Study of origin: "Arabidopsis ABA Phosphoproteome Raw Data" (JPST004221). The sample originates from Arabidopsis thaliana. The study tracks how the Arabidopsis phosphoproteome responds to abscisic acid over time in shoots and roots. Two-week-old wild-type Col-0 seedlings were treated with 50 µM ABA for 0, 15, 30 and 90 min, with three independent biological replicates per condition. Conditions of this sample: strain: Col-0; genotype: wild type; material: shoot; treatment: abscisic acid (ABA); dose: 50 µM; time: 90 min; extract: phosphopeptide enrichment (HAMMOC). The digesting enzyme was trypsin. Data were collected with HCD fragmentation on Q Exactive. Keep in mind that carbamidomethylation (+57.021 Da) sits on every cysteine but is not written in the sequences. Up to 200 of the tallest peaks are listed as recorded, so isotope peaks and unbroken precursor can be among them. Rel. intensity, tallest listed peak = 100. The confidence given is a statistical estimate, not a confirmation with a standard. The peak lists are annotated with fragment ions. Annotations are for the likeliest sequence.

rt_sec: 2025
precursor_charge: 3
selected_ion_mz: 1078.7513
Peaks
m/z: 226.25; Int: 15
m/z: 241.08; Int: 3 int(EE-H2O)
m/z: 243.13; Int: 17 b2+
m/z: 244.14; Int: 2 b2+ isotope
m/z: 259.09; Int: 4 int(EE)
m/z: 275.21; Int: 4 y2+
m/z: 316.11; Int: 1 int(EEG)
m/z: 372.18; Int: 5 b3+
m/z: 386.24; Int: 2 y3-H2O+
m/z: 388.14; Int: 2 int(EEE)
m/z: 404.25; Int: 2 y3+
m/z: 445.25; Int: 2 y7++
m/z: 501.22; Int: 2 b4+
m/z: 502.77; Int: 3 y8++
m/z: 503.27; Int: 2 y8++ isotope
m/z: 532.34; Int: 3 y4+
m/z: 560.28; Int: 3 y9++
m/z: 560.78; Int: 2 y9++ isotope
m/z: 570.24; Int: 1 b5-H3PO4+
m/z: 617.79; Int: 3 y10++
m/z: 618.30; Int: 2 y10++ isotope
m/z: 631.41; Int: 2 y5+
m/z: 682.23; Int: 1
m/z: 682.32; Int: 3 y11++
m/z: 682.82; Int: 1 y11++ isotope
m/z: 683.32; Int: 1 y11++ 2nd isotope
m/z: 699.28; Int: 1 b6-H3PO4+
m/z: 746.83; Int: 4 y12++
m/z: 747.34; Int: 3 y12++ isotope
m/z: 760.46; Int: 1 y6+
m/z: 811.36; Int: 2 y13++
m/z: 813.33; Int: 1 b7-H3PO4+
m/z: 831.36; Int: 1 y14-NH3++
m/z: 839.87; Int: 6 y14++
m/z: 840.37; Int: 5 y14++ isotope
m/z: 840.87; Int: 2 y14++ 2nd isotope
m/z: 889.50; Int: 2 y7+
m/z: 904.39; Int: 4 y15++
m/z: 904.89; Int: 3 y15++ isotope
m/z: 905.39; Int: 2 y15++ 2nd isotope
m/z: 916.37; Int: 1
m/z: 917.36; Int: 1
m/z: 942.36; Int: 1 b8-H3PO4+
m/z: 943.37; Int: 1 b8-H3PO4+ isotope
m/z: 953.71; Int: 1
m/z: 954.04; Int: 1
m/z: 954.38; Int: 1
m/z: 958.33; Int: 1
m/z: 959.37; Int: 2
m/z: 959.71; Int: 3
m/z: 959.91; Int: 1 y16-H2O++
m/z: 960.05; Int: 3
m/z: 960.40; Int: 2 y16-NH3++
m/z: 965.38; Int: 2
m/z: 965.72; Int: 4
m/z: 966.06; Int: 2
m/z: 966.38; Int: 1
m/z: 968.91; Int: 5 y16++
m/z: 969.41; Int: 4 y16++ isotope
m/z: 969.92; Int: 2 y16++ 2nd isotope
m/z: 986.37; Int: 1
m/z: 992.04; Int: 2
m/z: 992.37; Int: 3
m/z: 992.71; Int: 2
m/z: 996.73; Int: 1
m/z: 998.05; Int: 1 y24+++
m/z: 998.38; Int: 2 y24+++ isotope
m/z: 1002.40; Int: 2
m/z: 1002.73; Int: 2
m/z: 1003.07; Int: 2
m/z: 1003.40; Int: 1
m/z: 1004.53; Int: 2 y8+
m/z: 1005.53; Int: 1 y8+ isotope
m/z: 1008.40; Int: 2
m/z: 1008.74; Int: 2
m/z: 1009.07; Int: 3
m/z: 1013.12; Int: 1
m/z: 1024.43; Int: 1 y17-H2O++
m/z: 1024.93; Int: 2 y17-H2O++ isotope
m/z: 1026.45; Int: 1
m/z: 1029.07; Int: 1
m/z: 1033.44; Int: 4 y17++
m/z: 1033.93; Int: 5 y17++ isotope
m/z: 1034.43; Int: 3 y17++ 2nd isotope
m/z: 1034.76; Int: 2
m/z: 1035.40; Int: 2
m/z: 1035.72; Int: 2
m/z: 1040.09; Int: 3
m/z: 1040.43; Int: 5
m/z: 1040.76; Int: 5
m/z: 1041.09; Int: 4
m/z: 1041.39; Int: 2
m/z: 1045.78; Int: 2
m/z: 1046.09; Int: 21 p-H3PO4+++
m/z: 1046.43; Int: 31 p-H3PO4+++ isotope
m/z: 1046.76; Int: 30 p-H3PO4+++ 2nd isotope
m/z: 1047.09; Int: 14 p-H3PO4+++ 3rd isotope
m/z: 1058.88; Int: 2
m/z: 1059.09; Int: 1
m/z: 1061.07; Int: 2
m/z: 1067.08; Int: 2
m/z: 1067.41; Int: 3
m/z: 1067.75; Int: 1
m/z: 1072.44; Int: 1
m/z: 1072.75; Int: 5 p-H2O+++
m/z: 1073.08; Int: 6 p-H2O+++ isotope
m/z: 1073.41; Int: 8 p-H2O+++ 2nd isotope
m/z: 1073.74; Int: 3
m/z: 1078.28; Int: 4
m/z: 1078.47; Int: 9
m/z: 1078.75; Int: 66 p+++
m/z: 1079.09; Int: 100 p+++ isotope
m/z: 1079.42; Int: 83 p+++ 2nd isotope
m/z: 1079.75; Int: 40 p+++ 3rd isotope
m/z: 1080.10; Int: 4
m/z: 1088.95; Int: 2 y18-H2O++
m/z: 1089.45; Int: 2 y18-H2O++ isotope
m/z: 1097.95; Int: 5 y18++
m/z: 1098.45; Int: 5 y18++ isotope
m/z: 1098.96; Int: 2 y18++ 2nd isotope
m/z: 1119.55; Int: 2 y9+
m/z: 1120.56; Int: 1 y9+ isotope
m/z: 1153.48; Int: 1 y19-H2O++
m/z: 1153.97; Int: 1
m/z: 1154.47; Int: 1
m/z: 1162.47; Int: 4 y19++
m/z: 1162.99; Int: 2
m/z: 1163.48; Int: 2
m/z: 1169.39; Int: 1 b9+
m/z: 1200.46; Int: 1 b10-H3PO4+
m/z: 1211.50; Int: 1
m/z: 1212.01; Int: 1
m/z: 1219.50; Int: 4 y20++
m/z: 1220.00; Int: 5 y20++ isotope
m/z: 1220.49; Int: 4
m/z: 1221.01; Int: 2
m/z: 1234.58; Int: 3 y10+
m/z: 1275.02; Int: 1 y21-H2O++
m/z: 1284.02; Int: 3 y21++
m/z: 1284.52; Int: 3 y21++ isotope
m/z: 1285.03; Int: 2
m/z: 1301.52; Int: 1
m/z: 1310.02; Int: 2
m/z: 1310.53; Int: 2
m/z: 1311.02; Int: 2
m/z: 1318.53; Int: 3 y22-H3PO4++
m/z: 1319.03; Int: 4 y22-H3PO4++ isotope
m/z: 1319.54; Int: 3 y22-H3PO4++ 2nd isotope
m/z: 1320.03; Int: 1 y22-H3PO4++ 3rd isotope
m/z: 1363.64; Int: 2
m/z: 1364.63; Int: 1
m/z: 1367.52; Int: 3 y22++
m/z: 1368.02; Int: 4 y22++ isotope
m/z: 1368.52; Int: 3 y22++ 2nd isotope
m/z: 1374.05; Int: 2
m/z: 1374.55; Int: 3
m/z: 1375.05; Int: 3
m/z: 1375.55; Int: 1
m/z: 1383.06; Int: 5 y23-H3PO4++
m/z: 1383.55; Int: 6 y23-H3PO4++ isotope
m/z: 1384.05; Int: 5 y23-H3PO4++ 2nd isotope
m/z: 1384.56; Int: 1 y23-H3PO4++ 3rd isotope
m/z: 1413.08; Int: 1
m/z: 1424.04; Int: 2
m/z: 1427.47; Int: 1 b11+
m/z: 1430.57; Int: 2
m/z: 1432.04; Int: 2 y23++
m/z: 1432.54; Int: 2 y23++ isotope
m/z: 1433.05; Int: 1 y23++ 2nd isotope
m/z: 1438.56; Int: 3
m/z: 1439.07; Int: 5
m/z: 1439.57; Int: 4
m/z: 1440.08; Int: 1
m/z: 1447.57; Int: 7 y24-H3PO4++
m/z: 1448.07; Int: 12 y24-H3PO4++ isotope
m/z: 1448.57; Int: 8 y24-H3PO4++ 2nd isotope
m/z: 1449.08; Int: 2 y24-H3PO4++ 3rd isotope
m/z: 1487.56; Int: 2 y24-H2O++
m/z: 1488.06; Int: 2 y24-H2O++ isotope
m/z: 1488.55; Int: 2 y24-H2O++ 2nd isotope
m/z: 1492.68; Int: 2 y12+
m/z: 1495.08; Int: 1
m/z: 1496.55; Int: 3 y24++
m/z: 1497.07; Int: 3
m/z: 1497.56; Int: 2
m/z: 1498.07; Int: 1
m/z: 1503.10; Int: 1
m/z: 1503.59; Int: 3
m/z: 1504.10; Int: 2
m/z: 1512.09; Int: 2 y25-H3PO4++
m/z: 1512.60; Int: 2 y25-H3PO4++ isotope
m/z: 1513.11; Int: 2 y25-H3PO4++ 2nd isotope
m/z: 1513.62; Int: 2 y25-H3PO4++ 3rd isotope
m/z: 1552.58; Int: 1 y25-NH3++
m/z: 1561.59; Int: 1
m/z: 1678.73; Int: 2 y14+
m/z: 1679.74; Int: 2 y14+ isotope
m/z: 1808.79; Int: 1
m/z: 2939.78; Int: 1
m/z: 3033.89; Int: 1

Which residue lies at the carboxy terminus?
Lysine, K.

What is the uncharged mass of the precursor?
3233.232 Da. Working: subtract the proton mass 1.00728 from the m/z, then multiply by 3.

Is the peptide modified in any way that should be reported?
Yes. On the peptide: phosphorylation on S5.

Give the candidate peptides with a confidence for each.
IEEES[Phospho]ENEEEEEGEEEDDDEEVKEKK
Estimated probability: 99%